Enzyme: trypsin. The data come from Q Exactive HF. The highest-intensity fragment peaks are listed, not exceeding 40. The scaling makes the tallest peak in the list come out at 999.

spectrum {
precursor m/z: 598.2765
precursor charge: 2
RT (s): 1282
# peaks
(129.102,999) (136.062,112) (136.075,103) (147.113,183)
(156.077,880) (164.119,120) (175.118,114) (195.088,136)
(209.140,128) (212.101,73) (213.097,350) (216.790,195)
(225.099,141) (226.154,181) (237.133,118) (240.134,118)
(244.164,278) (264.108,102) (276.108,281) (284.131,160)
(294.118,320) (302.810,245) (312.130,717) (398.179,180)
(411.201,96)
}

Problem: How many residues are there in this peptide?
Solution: Residue count: 13.

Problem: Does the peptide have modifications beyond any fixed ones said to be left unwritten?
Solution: Nope.

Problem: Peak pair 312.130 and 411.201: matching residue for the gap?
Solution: The gap amounts to 99.071; the matching residue is valine (V) at residue mass 99.068.

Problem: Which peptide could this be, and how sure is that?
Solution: SSHVGSSGVNAGH
Confidence in the match: high, 99%

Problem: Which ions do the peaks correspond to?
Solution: {"y(1)": 156.077, "y(2)-H2O": 195.088, "HV-CO internal": 209.140, "y(2)": 213.097, "SH internal": 225.099, "HV internal": 237.133, "y(3)": 284.131, "b(3)-H2O": 294.118, "b(3)": 312.130, "y(4)": 398.179, "b(4)": 411.201}

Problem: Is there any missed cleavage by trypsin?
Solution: None.

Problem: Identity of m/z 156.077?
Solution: m/z 156.077 = y(1); the last residue (H), charge 1+.